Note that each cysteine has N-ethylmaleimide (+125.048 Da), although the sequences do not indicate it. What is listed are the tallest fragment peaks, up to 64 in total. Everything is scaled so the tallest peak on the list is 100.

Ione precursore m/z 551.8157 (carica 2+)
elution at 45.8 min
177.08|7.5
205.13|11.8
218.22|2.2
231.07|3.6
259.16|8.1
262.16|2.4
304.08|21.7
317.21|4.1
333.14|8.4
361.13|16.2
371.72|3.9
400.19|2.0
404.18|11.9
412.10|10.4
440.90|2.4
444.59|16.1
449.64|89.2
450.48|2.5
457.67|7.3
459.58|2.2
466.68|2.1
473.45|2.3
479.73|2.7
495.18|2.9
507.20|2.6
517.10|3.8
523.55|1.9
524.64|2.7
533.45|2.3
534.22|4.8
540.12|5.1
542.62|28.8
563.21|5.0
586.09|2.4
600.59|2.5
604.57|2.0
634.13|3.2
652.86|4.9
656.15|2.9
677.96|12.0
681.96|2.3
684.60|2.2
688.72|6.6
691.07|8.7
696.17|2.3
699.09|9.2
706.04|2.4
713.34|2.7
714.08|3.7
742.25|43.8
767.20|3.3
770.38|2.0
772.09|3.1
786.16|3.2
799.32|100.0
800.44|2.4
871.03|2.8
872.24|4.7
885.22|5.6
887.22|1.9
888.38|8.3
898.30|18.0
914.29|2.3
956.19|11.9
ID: GFVGPQLSVAK, confident, 99%
Mods: none | Molecular formula: C51H83N13O14 | Calculated mass: 1101.6182 Da | Mass error: -1.3 ppm | Explained intensity: 70% | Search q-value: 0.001 | Precursor neutral mass: 1101.617 Da | Order not shown by the fragments: G1-F2, P5-Q6
Assigned peaks:
177.08|7.5 = a2
205.13|11.8 = b2
218.22|2.2 = ?
231.07|3.6 = ?
259.16|8.1 = y5^2+
262.16|2.4 = ?
304.08|21.7 = b3
317.21|4.1 = y3
333.14|8.4 = a4
361.13|16.2 = b4
371.72|3.9 = ?
400.19|2.0 = ?
404.18|11.9 = y4
412.10|10.4 = ?
440.90|2.4 = ?
444.59|16.1 = ?
449.64|89.2 = y9^2+
450.48|2.5 = ?
457.67|7.3 = ?
459.58|2.2 = ?
466.68|2.1 = ?
473.45|2.3 = ?
479.73|2.7 = ?
495.18|2.9 = ?
507.20|2.6 = ?
517.10|3.8 = y5
523.55|1.9 = ?
524.64|2.7 = ?
533.45|2.3 = ?
534.22|4.8 = ?
540.12|5.1 = ?
542.62|28.8 = prec-H2O^2+
563.21|5.0 = ?
586.09|2.4 = b6
600.59|2.5 = ?
604.57|2.0 = ?
634.13|3.2 = ?
652.86|4.9 = ?
656.15|2.9 = ?
677.96|12.0 = ?
681.96|2.3 = ?
684.60|2.2 = ?
688.72|6.6 = ?
691.07|8.7 = ?
696.17|2.3 = ?
699.09|9.2 = b7
706.04|2.4 = ?
713.34|2.7 = ?
714.08|3.7 = ?
742.25|43.8 = y7
767.20|3.3 = ?
770.38|2.0 = ?
772.09|3.1 = ?
786.16|3.2 = b8
799.32|100.0 = y8
800.44|2.4 = y8 isotope
871.03|2.8 = ?
872.24|4.7 = ?
885.22|5.6 = b9
887.22|1.9 = ?
888.38|8.3 = ?
898.30|18.0 = y9
914.29|2.3 = ?
956.19|11.9 = b10

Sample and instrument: Protein cleavage by trypsin. Peptides were fragmented with CID and the spectra were recorded on Orbitrap Fusion Lumos. The fragment scans are low resolution (about ±0.5 m/z).